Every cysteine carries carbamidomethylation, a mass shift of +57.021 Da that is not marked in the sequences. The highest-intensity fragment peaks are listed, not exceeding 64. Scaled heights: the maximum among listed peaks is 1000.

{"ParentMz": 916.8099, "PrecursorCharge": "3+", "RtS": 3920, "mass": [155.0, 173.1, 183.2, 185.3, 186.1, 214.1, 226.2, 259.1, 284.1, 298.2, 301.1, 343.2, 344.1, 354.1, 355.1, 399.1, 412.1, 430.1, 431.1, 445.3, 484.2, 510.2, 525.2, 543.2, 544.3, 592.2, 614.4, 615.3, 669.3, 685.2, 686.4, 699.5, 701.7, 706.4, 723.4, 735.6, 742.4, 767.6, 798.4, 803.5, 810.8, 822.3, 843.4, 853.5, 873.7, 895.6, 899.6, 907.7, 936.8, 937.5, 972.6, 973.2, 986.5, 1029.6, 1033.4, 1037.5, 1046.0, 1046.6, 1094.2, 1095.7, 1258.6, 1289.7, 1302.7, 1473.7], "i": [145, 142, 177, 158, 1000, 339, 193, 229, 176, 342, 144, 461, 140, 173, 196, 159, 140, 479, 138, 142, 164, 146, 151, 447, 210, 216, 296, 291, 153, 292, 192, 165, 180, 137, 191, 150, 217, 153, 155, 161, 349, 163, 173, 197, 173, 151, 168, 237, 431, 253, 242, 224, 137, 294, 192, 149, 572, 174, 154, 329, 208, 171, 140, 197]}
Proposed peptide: LGNNCVFAPADVTSEK[+8.0142]DVQTALALAK[+8.0142]
How sure: 0.99
Modifications: a heavy SILAC label on K16 and a heavy SILAC label on K26
Chemical formula: C106[13C]12H194N28[15N]4O40S
Bonds covered: 12 of 25
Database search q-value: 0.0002
Species: Homo sapiens
Observed mass: 2747.408 Da
Fragment annotation:
155.0 → y1
226.2 → y2
298.2 → y6^2
399.1 → b4
822.3 → y23^3
936.8 → y18^2
972.6 → y19^2
1046.0 → y20^2
1095.7 → y21^2
1258.6 → b12
1289.7 → y24^2
1302.7 → y12

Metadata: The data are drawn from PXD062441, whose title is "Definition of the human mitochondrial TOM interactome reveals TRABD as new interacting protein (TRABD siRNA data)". Species of origin: Homo sapiens. Recorded for this sample: strain: HEK293 Flp-In T-REx; material: whole cell lysate; medium: SILAC DMEM high glucose with 10% dialyzed FBS; time: 72 h after siRNA transfection; silac mix: TRABD siRNA versus non-targeting siRNA. Proteolysis: trypsin. Recorded with HCD fragmentation (instrument: Orbitrap Ascend). Expect fragment mass errors of up to 0.5 m/z.